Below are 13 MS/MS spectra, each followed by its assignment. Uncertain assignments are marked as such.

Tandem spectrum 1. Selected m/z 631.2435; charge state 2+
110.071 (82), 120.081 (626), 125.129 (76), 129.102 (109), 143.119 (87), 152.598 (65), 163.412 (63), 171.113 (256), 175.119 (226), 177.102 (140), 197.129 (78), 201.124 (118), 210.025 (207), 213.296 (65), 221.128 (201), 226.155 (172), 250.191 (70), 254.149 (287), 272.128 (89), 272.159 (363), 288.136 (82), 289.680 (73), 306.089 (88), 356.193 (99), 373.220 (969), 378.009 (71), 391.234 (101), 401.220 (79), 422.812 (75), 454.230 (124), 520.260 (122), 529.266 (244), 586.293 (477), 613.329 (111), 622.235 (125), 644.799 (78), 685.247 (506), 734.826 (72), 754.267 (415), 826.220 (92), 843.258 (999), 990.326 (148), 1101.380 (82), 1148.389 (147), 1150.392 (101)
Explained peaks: nothing assigned
Leading candidate: none found

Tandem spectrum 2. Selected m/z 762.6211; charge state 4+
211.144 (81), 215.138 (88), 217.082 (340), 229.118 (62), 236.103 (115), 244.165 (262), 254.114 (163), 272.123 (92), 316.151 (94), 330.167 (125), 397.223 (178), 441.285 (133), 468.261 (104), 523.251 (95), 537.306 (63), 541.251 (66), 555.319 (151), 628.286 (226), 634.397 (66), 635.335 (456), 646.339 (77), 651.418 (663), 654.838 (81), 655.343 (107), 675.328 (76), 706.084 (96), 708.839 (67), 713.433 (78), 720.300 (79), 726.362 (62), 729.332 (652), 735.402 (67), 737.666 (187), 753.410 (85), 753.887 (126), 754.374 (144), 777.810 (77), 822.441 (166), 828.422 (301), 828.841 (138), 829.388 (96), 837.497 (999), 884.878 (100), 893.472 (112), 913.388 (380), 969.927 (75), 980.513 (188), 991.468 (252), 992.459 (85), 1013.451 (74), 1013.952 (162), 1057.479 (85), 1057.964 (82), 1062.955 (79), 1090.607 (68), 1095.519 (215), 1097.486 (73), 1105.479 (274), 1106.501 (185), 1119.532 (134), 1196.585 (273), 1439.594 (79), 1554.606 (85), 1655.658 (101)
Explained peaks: [(244.165, "y2 +PK"), (541.251, "y4 +C(cam)H"), (628.286, "y5 +S"), (729.332, "y6 +T"), (991.468, "y8 +YV"), (1119.532, "y9 +Q"), (1439.594, "y11 +C(cam)C(cam)"), (720.300, "y11^2"), (1554.606, "y12 +D"), (777.810, "y12^2"), (1655.658, "y13 +T"), (884.878, "y14^2 +I"), (913.388, "y15^2 +G"), (969.927, "y16^2 +L"), (1013.451, "y17^2 +S"), (1105.479, "y19^2 +PS"), (441.285, "b4"), (651.418, "b6 +PL"), (837.497, "b7 +W"), (523.251, "y4-H2O"), (634.397, "b6-NH3"), (1090.607, "b10-H2O"), (211.144, "PL internal"), (215.138, "IT internal"), (217.082, "TD internal"), (254.114, "PSS-H2O internal"), (272.123, "PSS internal"), (330.167, "ITD internal"), (397.223, "PLW internal"), (468.261, "APLW internal"), (555.319, "PSSLGI internal"), (992.459, "y8 13C"), (1013.952, "y17^2 13C")]
Leading candidate: KLQAPLWPSSLGITDC(cam)C(cam)QYVTSC(cam)HPK as its M+1 isotope
Est. probability: 99%
Modified residues: carbamidomethylation on C16, carbamidomethylation on C17 and carbamidomethylation on C23
Chemical formula: C133H208N36O40S3
From protein: Protein angel homolog 1 (ANGEL1, Q9UNK9)
Residues: 475-500

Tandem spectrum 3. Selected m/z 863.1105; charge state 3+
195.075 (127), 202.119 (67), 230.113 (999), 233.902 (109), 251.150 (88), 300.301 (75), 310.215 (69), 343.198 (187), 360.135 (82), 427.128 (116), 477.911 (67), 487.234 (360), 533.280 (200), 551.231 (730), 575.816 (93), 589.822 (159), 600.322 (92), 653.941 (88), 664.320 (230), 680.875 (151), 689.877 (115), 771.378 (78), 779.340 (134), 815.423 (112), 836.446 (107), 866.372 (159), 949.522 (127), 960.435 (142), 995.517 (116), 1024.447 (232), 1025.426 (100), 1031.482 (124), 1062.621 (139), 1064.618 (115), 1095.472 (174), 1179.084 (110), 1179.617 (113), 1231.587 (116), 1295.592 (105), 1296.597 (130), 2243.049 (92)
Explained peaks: [(551.231, "y4"), (664.320, "y5 +L"), (779.340, "y6 +D"), (866.372, "y7 +S"), (1024.447, "y9 +SA"), (1095.472, "y10 +A"), (1295.592, "y12 +SL"), (1179.084, "y21^2"), (230.113, "b2 +TQ"), (343.198, "b3 +I"), (533.280, "b9^2"), (589.822, "b10^2 +L"), (689.877, "b12^2 +LS"), (487.234, "y4-CH4SO"), (600.322, "y5-CH4SO"), (960.435, "y9-CH4SO"), (1031.482, "y10-CH4SO"), (1231.587, "y12-CH4SO"), (680.875, "b12-H2O^2"), (202.119, "a2"), (251.150, "IH internal"), (360.135, "C(cam)QA internal"), (1296.597, "y12 13C")]
Leading candidate: TQIC(cam)QALIHLLSLASASDLPC(cam)M(ox)K as its M+1 isotope
Est. probability: 99%
Modified residues: carbamidomethylation on C4, carbamidomethylation on C21 and oxidation on M22
Chemical formula: C110H188N30O35S3
From protein: HEAT repeat-containing protein 6 (HEATR6, Q6AI08)
Residues: 1070-1092

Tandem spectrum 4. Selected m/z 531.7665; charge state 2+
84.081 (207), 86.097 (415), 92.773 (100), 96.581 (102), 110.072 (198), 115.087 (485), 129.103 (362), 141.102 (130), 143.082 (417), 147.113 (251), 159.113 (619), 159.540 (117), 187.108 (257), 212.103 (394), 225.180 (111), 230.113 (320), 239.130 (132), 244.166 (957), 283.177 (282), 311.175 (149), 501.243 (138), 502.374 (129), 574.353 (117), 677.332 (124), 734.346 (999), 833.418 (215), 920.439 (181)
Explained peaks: [(147.113, "y1 +K"), (244.166, "y2 +P"), (677.332, "y6"), (734.346, "y7 +G"), (833.418, "y8 +V"), (920.439, "y9 +S"), (143.082, "b2 +AA"), (230.113, "b3 +S"), (129.103, "y1-H2O"), (212.103, "b3-H2O"), (311.175, "b4-H2O"), (115.087, "a2"), (159.113, "SV-CO internal"), (187.108, "SV internal"), (84.081, "Imm-K-NH3")]
Leading candidate: AASVGSC(cam)SVPK
Est. probability: 99%
Modified residues: carbamidomethylation on C7
Chemical formula: C43H75N13O16S
From protein: Protocadherin beta-11 (PCDHB11, Q9Y5F2)
Residues: 719-729

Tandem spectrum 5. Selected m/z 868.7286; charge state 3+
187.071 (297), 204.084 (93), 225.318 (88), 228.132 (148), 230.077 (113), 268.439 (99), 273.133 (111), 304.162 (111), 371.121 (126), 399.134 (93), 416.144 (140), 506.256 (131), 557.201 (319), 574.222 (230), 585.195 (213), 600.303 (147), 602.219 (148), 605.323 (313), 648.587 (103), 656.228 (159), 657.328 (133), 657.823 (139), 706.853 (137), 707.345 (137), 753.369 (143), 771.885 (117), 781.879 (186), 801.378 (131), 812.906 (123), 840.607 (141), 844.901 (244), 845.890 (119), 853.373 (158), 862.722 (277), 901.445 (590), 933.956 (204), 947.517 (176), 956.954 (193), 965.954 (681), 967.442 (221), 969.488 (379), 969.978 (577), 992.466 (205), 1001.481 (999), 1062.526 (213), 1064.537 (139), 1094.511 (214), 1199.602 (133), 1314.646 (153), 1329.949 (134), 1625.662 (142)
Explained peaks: [(304.162, "y2 +ER"), (506.256, "y4 +TT"), (605.323, "y5 +V"), (947.517, "y8 +DKV"), (1062.526, "y9 +D"), (1199.602, "y10 +H"), (600.303, "y10^2"), (657.328, "y11^2 +N"), (706.853, "y12^2 +V"), (844.901, "y14^2 +M(ox)E"), (901.445, "y15^2 +L"), (965.954, "y16^2 +E"), (1001.481, "y17^2 +A"), (1094.511, "y18^2 +W"), (187.071, "b2 +GE"), (416.144, "b4 +DN"), (602.219, "b5 +W"), (812.906, "y14-CH4SO^2"), (933.956, "y16-CH4SO^2"), (956.954, "y16-H2O^2"), (969.488, "y17-CH4SO^2"), (992.466, "y17-H2O^2"), (585.195, "b5-NH3"), (656.228, "b6-NH3"), (574.222, "a5"), (862.722, "prec-NH3^3"), (230.077, "DN internal"), (657.823, "y11^2 13C"), (707.345, "y12^2 13C"), (969.978, "y17-CH4SO^2 13C")]
Leading candidate: GEDNWAELM(ox)EVNHDDKVVTTER as its M+1 isotope
Est. probability: 99%
Modified residues: oxidation on M9
Chemical formula: C108H167N31O42S
From protein: Ankyrin repeat domain-containing protein 13A (ANKRD13A, Q8IZ07)
Residues: 180-201

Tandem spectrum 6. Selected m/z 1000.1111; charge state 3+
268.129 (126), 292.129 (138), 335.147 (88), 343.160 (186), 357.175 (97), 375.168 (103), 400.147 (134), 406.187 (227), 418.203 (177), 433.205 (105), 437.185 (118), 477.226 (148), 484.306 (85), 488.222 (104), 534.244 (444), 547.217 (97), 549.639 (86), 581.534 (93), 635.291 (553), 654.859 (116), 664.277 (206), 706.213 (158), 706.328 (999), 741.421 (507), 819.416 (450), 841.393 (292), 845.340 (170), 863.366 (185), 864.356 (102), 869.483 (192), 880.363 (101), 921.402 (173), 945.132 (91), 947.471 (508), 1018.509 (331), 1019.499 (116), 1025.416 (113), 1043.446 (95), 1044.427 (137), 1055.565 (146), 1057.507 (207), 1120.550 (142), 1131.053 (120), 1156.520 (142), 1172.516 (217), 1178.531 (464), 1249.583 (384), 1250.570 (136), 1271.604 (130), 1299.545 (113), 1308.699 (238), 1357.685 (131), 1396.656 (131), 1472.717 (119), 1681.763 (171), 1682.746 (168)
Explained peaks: [(335.147, "y2 +C(cam)R"), (406.187, "y3 +A"), (477.226, "y4 +A"), (534.244, "y5 +G"), (635.291, "y6 +T"), (706.328, "y7 +A"), (819.416, "y8 +L"), (947.471, "y9 +Q"), (1018.509, "y10 +A"), (1178.531, "y11 +C(cam)"), (1249.583, "y12 +A"), (1396.656, "y13 +F"), (1681.763, "y16 +PST"), (841.393, "y16^2"), (921.402, "y17^2 +C(cam)"), (880.363, "b8"), (1043.446, "b9 +Y"), (1156.520, "b10 +I"), (400.147, "b4-H2O"), (547.217, "b5-H2O"), (863.366, "b8-NH3"), (1025.416, "b9-H2O"), (1299.545, "b11-NH3"), (433.205, "PSTF internal"), (437.185, "YIC(cam) internal"), (664.277, "PSTFAC(cam) internal"), (864.356, "b8-NH3 13C"), (1019.499, "y10 13C"), (1250.570, "y12 13C"), (1682.746, "y16 13C")]
Leading candidate: ESSNFDSIYIC(cam)PSTFAC(cam)AQLATGAAC(cam)R as its M+1 isotope
Est. probability: 99%
Modified residues: carbamidomethylation on C11, carbamidomethylation on C17 and carbamidomethylation on C26
Chemical formula: C126H193N35O44S3
From protein: Protein deacetylase HDAC6 (HDAC6, Q9UBN7)
Residues: 562-588

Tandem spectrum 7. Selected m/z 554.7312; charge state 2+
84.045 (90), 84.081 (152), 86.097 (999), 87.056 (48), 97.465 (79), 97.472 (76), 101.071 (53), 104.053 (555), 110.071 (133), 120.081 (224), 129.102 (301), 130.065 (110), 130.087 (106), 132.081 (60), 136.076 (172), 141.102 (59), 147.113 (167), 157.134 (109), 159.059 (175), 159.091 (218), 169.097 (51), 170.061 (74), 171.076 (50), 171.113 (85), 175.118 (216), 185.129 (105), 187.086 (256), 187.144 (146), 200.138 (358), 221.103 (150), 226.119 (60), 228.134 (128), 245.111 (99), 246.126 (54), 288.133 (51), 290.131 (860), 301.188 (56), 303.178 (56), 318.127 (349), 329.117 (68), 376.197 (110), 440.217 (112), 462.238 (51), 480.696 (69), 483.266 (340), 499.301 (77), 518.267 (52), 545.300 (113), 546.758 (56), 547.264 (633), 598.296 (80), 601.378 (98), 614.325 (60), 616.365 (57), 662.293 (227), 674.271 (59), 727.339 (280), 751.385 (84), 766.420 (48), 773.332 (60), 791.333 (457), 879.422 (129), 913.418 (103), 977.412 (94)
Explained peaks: [(175.118, "y1 +R"), (303.178, "y3 +GA"), (547.264, "y5 +PM(ox)"), (662.293, "y6 +D"), (791.333, "y7 +E"), (977.412, "y8 +W"), (318.127, "b2 +MW"), (483.266, "y5-CH4SO"), (598.296, "y6-CH4SO"), (727.339, "y7-CH4SO"), (773.332, "y7-H2O"), (913.418, "y8-CH4SO"), (480.696, "y8-NH3^2"), (290.131, "a2"), (84.045, "Imm-E-H2O"), (104.053, "Imm-M"), (159.091, "Imm-W")]
Leading candidate: MWEDPM(ox)GAR
Est. probability: 99%
Modified residues: oxidation on M6
Chemical formula: C46H69N13O15S2
From protein: A-kinase anchor protein 8-like (AKAP8L, Q9ULX6)
Residues: 200-208

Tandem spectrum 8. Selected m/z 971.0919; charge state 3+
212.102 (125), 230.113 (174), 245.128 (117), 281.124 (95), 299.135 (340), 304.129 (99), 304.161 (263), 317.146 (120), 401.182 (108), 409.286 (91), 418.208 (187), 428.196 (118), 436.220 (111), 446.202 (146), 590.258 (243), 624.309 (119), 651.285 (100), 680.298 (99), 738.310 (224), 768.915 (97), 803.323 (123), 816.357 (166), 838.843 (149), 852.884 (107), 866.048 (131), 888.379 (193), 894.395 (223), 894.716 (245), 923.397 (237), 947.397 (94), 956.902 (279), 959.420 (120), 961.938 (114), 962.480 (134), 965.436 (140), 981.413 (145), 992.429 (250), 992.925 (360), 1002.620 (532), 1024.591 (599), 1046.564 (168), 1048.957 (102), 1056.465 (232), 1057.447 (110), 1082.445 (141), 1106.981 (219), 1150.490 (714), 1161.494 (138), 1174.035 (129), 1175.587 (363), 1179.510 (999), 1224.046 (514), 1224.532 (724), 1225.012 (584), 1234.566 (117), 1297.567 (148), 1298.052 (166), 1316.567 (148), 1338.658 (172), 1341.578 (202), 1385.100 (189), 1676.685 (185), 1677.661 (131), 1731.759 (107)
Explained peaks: [(304.161, "y2 +ER"), (651.285, "y5 +SME"), (738.310, "y6 +S"), (981.413, "y8 +GW"), (1082.445, "y9 +T"), (1179.510, "y10 +P"), (590.258, "y10^2"), (1316.567, "y11 +H"), (803.323, "y13^2 +C(cam)E"), (1676.685, "y14 +A"), (838.843, "y14^2"), (888.379, "y15^2 +V"), (956.902, "y16^2 +H"), (992.429, "y17^2 +A"), (1056.465, "y18^2 +Q"), (1106.981, "y19^2 +T"), (1150.490, "y20^2 +S"), (1224.046, "y21^2 +F"), (1297.567, "y22^2 +F"), (894.395, "y23^3 +S"), (923.397, "y24^3 +S"), (230.113, "b3 +AAS"), (317.146, "b4 +S"), (1234.566, "b12"), (1731.759, "b16"), (965.436, "b18^2 +PT"), (1161.494, "y10-H2O"), (212.102, "b3-H2O"), (299.135, "b4-H2O"), (446.202, "b5-H2O"), (680.298, "b7-H2O"), (894.716, "y23^3 13C"), (992.925, "y17^2 13C"), (1224.532, "y21^2 13C"), (1298.052, "y22^2 13C"), (1677.661, "y14 13C")]
Leading candidate: AASSFFSTQAHVAC(cam)EHPTGWSSMEER as its M+1 isotope
Est. probability: 99%
Modified residues: carbamidomethylation on C14
Chemical formula: C124H180N36O42S2
From protein: Spatacsin (SPG11, Q96JI7)
Residues: 1747-1772

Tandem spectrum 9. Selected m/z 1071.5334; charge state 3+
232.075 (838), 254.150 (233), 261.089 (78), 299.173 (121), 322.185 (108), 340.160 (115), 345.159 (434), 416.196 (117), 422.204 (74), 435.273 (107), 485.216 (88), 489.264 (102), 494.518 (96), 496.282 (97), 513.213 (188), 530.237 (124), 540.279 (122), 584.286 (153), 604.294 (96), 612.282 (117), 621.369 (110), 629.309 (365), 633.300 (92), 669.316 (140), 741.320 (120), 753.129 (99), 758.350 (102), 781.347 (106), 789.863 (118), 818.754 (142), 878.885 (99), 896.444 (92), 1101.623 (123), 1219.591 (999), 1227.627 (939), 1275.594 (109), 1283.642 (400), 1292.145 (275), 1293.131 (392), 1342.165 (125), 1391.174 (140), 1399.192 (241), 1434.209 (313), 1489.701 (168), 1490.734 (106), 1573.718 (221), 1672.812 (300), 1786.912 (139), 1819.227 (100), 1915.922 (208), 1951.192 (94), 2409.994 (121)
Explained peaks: nothing assigned
Leading candidate: no reliable match

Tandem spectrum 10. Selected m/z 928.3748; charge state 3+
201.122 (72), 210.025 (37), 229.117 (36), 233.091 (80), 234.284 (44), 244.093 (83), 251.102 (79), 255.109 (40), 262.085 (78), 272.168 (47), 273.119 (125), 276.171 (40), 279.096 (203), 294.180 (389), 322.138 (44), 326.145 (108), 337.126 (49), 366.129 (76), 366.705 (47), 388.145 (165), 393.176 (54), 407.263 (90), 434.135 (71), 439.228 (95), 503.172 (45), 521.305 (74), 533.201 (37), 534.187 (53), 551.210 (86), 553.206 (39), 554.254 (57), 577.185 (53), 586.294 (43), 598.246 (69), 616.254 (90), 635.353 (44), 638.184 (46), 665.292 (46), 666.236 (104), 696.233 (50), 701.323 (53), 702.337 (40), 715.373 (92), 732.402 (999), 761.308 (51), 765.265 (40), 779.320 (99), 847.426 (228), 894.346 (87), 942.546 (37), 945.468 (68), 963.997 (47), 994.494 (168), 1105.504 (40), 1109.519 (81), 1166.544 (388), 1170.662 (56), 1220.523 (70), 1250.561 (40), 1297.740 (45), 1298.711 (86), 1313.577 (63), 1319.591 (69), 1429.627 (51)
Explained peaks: [(294.180, "y2 +FK"), (407.263, "y3 +I"), (521.305, "y4 +N"), (635.353, "y5 +N"), (732.402, "y6 +P"), (366.705, "y6^2"), (847.426, "y7 +D"), (994.494, "y8 +F"), (1109.519, "y9 +D"), (1166.544, "y10 +G"), (1313.577, "y11 +M(ox)"), (279.096, "b2 +YD"), (366.129, "b3 +S"), (551.210, "b5 +GQ"), (666.236, "b6 +D"), (779.320, "b7 +L"), (894.346, "b8 +D"), (276.171, "y2-H2O"), (715.373, "y6-NH3"), (533.201, "b5-H2O"), (534.187, "b5-NH3"), (761.308, "b7-H2O"), (251.102, "a2"), (201.122, "DL-CO internal"), (229.117, "DL internal"), (244.093, "QD internal"), (255.109, "SGQ-H2O internal"), (262.085, "M(ox)N internal"), (273.119, "SGQ internal"), (326.145, "PNN internal"), (388.145, "DSGQ internal"), (434.135, "NM(ox)GD internal"), (439.228, "PNNI internal"), (586.294, "PNNIF internal")]
Leading candidate: YDSGQDLDEEGM(ox)NM(ox)GDFDPNNIFK
Est. probability: 99%
Modified residues: oxidation on M12 and oxidation on M14
Chemical formula: C116H167N29O47S2
From protein: DnaJ homolog subfamily C member 7 (DNAJC7, Q99615)
Residues: 447-470

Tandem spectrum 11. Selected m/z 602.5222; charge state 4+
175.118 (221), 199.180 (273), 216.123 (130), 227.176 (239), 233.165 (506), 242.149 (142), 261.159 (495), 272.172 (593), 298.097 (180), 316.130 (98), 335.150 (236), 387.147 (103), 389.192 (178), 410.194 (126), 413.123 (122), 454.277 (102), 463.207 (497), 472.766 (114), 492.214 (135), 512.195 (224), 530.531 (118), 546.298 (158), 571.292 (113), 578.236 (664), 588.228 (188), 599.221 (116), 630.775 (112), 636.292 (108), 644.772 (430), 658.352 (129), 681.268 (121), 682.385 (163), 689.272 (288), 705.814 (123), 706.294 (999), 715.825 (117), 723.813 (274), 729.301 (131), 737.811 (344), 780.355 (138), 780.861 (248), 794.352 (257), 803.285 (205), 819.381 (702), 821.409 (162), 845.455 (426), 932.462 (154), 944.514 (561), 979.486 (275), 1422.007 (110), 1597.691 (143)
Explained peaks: [(175.118, "y1 +R"), (335.150, "y2 +C(cam)"), (463.207, "y3 +Q"), (578.236, "y4 +D"), (706.294, "y5 +Q"), (819.381, "y6 +L"), (410.194, "y6^2"), (932.462, "y7 +I"), (298.097, "b2 +HC(cam)"), (413.123, "b3 +D"), (512.195, "b4 +V"), (599.221, "b5 +S"), (803.285, "b7 +GM(ox)"), (588.228, "b10^2 +KED"), (644.772, "b11^2 +L"), (737.811, "b12^2 +W"), (492.214, "b12^3"), (794.352, "b13^2 +I"), (689.272, "y5-NH3"), (729.301, "b12-NH3^2"), (199.180, "IL-CO internal"), (227.176, "IL internal"), (242.149, "LQ internal")]
Leading candidate: HC(cam)DVSGM(ox)KEDLWILQDQC(cam)R as its M+1 isotope
Est. probability: 99%
Modified residues: carbamidomethylation on C2, oxidation on M7 and carbamidomethylation on C18
Chemical formula: C99H156N30O34S3
From protein: Condensin-2 complex subunit D3 (NCAPD3, P42695)
Residues: 571-589

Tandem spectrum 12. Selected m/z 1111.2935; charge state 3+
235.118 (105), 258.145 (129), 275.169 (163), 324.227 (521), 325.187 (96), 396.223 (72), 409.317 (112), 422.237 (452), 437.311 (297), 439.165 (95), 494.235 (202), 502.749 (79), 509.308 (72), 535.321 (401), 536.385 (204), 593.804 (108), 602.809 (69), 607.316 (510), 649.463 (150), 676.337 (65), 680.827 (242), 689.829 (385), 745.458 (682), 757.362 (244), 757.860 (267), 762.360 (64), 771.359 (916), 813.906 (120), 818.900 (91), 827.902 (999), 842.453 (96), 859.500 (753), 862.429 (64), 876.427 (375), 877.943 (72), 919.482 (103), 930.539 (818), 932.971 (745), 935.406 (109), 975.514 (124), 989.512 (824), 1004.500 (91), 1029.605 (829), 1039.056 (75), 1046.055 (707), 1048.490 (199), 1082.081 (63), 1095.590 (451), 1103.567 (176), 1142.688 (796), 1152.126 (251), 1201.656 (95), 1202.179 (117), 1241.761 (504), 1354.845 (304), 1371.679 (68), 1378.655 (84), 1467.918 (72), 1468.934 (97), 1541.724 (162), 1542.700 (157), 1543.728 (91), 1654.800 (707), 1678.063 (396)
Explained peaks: nothing assigned
Leading candidate: unassigned

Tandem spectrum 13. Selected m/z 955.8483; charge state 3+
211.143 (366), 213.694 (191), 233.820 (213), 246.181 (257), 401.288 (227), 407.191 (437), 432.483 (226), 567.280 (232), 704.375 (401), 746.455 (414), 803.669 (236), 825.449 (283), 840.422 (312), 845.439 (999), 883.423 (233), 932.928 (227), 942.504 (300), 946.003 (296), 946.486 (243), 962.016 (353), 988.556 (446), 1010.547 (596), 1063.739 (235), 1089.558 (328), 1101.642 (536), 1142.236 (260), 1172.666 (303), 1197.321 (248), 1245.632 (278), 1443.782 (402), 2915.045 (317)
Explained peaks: nothing assigned
Leading candidate: no peptide assigned

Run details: The sample comes from Homo sapiens. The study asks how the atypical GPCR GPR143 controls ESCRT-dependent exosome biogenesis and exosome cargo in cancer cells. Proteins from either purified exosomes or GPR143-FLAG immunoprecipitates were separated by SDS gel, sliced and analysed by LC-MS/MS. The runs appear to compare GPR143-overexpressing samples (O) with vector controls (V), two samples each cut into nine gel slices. Instrument used: Q Exactive.